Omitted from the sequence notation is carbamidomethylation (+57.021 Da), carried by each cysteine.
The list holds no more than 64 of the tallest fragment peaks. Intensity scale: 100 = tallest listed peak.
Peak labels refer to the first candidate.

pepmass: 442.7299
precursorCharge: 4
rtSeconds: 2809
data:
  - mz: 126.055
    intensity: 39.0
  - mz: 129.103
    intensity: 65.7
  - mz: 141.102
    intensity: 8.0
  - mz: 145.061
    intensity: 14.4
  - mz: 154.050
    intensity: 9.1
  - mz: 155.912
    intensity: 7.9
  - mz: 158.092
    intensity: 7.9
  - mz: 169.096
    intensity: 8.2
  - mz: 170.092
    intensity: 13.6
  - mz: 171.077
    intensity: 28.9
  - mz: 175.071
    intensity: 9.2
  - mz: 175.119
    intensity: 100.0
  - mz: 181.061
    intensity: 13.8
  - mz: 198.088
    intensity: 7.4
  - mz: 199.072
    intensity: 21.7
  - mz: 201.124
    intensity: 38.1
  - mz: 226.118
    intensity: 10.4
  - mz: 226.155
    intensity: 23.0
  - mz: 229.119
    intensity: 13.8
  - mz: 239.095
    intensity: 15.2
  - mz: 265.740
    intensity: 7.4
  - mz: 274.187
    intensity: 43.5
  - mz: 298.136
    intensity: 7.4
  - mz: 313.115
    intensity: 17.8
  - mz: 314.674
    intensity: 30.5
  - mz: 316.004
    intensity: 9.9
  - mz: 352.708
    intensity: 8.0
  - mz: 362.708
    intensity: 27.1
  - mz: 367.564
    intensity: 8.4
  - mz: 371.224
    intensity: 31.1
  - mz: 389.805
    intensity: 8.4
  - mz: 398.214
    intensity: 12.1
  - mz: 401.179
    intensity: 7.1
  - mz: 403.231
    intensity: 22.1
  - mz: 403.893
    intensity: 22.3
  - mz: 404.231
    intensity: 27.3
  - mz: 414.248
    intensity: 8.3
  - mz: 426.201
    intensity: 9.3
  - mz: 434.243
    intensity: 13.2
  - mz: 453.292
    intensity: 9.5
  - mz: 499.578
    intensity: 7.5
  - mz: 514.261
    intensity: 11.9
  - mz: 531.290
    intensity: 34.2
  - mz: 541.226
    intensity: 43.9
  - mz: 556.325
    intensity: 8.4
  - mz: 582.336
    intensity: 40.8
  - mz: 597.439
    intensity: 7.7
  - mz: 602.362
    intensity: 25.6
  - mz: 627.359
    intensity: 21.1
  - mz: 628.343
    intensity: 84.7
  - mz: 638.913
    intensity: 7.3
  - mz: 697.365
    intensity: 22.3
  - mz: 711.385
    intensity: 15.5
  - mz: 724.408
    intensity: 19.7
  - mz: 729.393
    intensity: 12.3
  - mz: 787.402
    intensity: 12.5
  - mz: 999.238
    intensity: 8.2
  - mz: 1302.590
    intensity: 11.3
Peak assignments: [(175.119, "y1"), (628.343, "y5"), (541.226, "b5-H2O"), (274.187, "y2"), (531.290, "y4"), (314.674, "y5^2"), (404.231, "y10^3 isotope"), (403.893, "y10^3"), (403.231, "y3"), (199.072, "b2-NH3"), (313.115, "b3-H2O"), (514.261, "y4-NH3"), (453.292, "internal RAPK"), (426.201, "b4-H2O"), (158.092, "y1-NH3"), (198.088, "b2-H2O"), (401.179, "internal DER")]
Peptide: QSDLDERAPKPQEVR
Match confidence: high, 90%
Mods: none | Formula: C73H122N24O27 | Monoisotopic mass: 1766.8911 Da | Mass error: -0.4 ppm | Cleavages seen: 6 of 14 | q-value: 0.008 | From protein: Uncharacterized protein (LtaPh_2808600, A0A640KKI8) | Protein's organism: Leishmania tarentolae | Residues whose order the peaks leave open: Q1-D5, E6-K10

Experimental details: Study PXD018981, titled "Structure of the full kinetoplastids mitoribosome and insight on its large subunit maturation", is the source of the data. Organisms in this study: Leishmania tarentolae and Trypanosoma cruzi cruzi. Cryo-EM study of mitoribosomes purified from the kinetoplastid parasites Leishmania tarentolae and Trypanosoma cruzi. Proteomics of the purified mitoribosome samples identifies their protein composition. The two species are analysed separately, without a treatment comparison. Proteins were proteolysed with trypsin. MS/MS on Q Exactive, fragmentation by HCD.